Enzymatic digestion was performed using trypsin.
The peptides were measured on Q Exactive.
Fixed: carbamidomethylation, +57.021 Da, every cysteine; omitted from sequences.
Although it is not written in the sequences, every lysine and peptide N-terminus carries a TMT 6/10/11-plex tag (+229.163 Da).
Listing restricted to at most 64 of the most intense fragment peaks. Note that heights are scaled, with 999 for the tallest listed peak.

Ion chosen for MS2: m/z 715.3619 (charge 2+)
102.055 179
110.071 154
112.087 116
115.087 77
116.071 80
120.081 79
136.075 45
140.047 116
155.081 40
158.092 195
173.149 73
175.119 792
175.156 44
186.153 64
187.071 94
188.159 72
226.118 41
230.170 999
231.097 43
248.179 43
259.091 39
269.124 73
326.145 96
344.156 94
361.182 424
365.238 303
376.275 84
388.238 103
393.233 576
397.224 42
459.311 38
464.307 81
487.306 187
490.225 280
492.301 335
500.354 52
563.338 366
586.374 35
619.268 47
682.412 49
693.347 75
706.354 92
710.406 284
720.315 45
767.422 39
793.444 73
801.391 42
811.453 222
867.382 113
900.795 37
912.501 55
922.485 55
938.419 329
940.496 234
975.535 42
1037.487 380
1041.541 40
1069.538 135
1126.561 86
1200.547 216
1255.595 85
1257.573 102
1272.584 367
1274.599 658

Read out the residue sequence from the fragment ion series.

From precursor m/z 715.3619 and charge 2+, the neutral mass comes to 1428.709 Da.

Reading from the C-terminal end, the y series starts at water plus a proton (19.018):
y1 175.119: +156.101 = R
y 361.182: +186.063 = perhaps W, or A + D, or E + G (order unknown)
y 490.225: +129.043 = E
y 619.268: +129.043 = E
y 720.315: +101.047 = T
y 867.382: +147.067 = F
y 938.419: +71.037 = A
y 1037.487: +99.068 = V
Remaining mass between the last y ion and MH+: 392.23 = Y with the terminal +229.16

With a proton (1.007) as the starting point, the b ladder from the N-terminus reads:
b1 393.233: +392.226 = Y with the terminal +229.16
b2 492.301: +99.068 = V
b3 563.338: +71.037 = A
b4 710.406: +147.068 = F
b5 811.453: +101.047 = T
b6 940.496: +129.043 = E
b7 1069.538: +129.042 = E
b8 1126.561: +57.023 = G
b9 1255.595: +129.034 = E
Step from the last b ion to MH+ less water: 156.11 = R

YVAFTEEGER is the matched peptide, and its calculated mass is 1428.709 Da.

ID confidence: confident, 99%
Peak annotations:
102.055  immonium E
112.087  immonium R-NH3
120.081  immonium F
136.075  immonium Y
158.092  y1-NH3
175.119  y1
187.071  internal EG
230.170  intact tag
231.097  internal TE
259.091  internal EE
344.156  y3-NH3
361.182  y3
365.238  a1
393.233  b1
464.307  a2
490.225  y4
492.301  b2
563.338  b3
619.268  y5
682.412  a4
706.354  p-H2O²⁺
710.406  b4
720.315  y6
793.444  b5-H2O
811.453  b5
867.382  y7
912.501  a6
922.485  b6-H2O
938.419  y8
940.496  b6
1037.487  y9
1041.541  a7
1069.538  b7
1126.561  b8
1255.595  b9